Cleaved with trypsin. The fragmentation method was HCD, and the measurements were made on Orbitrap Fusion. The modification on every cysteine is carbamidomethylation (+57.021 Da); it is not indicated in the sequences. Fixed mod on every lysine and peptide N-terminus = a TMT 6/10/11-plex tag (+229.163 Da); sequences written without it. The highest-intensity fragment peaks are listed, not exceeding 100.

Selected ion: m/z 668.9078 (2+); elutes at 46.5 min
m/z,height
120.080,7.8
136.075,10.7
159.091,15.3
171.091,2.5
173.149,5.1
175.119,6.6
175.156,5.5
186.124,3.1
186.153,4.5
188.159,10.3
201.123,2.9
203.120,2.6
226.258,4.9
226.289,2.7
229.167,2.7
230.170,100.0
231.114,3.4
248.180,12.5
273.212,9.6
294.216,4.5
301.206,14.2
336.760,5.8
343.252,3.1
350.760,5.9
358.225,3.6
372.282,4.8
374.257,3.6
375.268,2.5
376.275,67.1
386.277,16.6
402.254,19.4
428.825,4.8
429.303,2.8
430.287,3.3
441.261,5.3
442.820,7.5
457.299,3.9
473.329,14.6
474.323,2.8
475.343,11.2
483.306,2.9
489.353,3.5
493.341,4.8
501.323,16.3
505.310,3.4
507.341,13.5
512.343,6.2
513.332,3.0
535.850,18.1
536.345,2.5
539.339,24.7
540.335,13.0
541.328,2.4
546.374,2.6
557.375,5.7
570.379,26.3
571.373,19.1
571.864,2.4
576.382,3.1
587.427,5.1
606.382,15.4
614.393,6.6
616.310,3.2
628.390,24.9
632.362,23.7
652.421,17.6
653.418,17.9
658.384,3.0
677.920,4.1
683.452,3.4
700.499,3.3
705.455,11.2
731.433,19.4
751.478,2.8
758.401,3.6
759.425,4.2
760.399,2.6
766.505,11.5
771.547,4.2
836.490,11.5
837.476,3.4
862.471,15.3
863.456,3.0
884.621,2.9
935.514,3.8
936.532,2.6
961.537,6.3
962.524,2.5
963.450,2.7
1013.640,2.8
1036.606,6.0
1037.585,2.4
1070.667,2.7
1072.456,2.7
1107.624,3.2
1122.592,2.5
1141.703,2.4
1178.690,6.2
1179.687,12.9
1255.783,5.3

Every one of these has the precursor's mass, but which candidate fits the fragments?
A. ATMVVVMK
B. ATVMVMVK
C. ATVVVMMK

Answer: B, ATVMVMVK.

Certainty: near certain
Marked peaks:
y1 376.275
y2 475.343
y3 606.382
y4 705.455
y5 836.490
y7 1036.606
b1 301.206
b2 402.254
b3 501.323
b4 632.362
b5 731.433
b6 862.471
b7 961.537
a1 273.212
a2 374.257
a3 473.329
cleaved tag 230.170